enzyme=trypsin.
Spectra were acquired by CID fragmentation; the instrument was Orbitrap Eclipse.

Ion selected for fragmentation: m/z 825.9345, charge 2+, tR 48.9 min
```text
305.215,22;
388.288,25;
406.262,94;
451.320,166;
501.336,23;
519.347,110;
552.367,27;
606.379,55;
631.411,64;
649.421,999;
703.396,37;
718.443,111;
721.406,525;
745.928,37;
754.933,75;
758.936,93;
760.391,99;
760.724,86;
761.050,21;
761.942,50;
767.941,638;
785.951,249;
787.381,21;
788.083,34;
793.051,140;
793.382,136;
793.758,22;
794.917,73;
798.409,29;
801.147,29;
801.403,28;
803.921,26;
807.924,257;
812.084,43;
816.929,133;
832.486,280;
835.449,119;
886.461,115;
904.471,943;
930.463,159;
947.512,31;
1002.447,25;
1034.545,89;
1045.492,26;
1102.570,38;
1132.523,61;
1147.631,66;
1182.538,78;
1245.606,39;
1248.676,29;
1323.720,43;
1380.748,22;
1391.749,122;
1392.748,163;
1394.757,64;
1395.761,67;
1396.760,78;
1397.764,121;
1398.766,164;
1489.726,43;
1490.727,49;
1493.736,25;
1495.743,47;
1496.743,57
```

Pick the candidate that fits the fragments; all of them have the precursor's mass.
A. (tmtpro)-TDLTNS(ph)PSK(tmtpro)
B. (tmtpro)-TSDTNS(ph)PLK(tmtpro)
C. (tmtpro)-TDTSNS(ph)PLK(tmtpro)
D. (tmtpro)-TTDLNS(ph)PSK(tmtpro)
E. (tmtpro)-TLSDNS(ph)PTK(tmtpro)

Select E ((tmtpro)-TLSDNS(ph)PTK(tmtpro)). A count of matched b and y ions gives 3 for A, 3 for B, 3 for C, 3 for D and 13 for E.

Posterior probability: 99%
Explained peaks: 451.320: y1 | 552.367: y2 | 649.421: y3 | 930.463: y5 | 1045.492: y6 | 1132.523: y7 | 1245.606: y8 | 406.262: b1 | 519.347: b2 | 606.379: b3 | 721.406: b4 | 835.449: b5 | 1002.447: b6 | 631.411: y3-H2O | 718.443: y4-H3PO4 | 798.409: y4-H2O | 832.486: y5-H3PO4 | 947.512: y6-H3PO4 | 1034.545: y7-H3PO4 | 1147.631: y8-H3PO4 | 501.336: b2-H2O | 703.396: b4-H2O | 904.471: b6-H3PO4 | 1102.570: b8-H3PO4 | 1182.538: b8-H2O | 816.929: p-H2O^2 | 305.215: whole tag